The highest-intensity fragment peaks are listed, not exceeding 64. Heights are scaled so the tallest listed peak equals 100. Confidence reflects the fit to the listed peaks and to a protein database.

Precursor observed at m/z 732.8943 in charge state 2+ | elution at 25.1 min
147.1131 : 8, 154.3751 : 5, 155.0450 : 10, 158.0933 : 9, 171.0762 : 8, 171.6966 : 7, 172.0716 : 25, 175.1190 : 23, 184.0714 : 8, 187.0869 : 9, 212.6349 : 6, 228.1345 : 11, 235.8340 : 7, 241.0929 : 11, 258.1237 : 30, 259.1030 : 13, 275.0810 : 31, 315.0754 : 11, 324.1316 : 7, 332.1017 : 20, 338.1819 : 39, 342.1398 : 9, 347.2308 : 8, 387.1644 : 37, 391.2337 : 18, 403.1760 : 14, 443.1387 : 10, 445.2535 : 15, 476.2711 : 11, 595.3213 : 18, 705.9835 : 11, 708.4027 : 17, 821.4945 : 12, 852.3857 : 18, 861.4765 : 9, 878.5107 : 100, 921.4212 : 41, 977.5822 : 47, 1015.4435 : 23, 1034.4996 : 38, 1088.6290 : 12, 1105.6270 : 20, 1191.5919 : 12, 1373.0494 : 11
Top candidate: GNSTQVGLIKEYR - 0.99
Formula: C63H105N19O21; Calculated mass: 1463.7732 Da; Error: +0.5 ppm; Intensity explained: 46%; Protein: DNA damage checkpoint protein rad24 (MMYC01_205052, A0A175W2D6); Residues: 82-94; Neutral mass: 1463.774 Da
Marked peaks:
147.1131 : 8 = n/a, 154.3751 : 5 = n/a, 155.0450 : 10 = b2-NH3, 158.0933 : 9 = y1-NH3, 171.0762 : 8 = n/a, 171.6966 : 7 = n/a, 172.0716 : 25 = b2, 175.1190 : 23 = y1, 184.0714 : 8 = n/a, 187.0869 : 9 = n/a, 212.6349 : 6 = n/a, 228.1345 : 11 = int(QV), 235.8340 : 7 = n/a, 241.0929 : 11 = b3-H2O, 258.1237 : 30 = n/a, 259.1030 : 13 = b3, 275.0810 : 31 = n/a, 315.0754 : 11 = n/a, 324.1316 : 7 = n/a, 332.1017 : 20 = n/a, 338.1819 : 39 = y2, 342.1398 : 9 = b4-H2O, 347.2308 : 8 = n/a, 387.1644 : 37 = n/a, 391.2337 : 18 = n/a, 403.1760 : 14 = n/a, 443.1387 : 10 = n/a, 445.2535 : 15 = n/a, 476.2711 : 11 = n/a, 595.3213 : 18 = y4, 705.9835 : 11 = n/a, 708.4027 : 17 = y5, 821.4945 : 12 = y6, 852.3857 : 18 = n/a, 861.4765 : 9 = y7-NH3, 878.5107 : 100 = y7, 921.4212 : 41 = n/a, 977.5822 : 47 = y8, 1015.4435 : 23 = n/a, 1034.4996 : 38 = n/a, 1088.6290 : 12 = n/a, 1105.6270 : 20 = y9, 1191.5919 : 12 = n/a, 1373.0494 : 11 = n/a

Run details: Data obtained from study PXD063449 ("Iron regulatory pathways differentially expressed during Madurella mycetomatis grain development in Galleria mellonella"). The biological material was derived from Madurella mycetomatis. Sample conditions: strain: MM55; material: mycelia; treatment: iron limitation; time: 7 days; medium: iron-deplete yeast nitrogen base with glucose and glutamine, pH 6.5; extract: SDS lysate, FASP tryptic digest. Digestion was done with trypsin. Fragmentation was carried out by HCD, with Q Exactive as the instrument.